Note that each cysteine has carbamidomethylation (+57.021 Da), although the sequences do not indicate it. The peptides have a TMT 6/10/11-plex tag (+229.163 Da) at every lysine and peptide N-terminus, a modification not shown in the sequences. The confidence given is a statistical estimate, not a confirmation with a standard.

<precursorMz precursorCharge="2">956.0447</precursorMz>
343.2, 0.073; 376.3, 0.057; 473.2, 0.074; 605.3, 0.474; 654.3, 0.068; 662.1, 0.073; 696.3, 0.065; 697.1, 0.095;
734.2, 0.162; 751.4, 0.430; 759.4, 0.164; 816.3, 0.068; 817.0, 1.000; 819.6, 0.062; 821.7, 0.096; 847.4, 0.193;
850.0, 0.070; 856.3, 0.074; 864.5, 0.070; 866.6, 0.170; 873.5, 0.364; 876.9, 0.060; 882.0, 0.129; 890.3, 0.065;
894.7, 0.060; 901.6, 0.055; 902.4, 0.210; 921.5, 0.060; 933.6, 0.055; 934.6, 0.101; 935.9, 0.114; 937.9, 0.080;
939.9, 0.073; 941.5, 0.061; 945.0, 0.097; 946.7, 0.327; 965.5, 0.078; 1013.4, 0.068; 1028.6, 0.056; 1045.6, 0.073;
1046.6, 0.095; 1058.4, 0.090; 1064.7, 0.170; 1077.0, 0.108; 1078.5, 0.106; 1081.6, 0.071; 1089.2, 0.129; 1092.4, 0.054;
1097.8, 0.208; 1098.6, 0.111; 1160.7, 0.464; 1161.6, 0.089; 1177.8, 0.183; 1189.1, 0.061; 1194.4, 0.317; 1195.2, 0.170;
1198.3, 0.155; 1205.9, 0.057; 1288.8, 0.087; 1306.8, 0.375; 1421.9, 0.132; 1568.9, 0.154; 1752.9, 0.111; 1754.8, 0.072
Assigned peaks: 751.4 y4, 866.6 y5, 965.5 y6, 1064.7 y7, 1177.8 y8, 1306.8 y9, 1421.9 y10, 1568.9 y11, 343.2 b1, 605.3 b3, 847.4 b5, 1045.6 b7, 1160.7 b8, 759.4 b9++, 817.0 b10++, 873.5 b11++, 376.3 y3-H2O, 1046.6 y7-H2O, 1288.8 y9-H2O, 1028.6 b7-NH3, 819.6 a5, 1161.6 b8 isotope
Plausible peptides: {"LFDELVVDKDLF": "99%"}
Mods: only the fixed ones
Formula: C85[13C]8H145N15[15N]2O25
Precursor error: -3.0 ppm
Backbone bonds with an ion: 11 of 11
Stretches of unproven order: none

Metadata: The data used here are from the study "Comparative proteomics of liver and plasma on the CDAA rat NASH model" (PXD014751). Species of origin: Rattus norvegicus. Protease for the digest: trypsin. Mass spectrometer: Orbitrap Fusion Lumos. Fragmentation method: CID. Expect fragment mass errors of up to 0.5 m/z.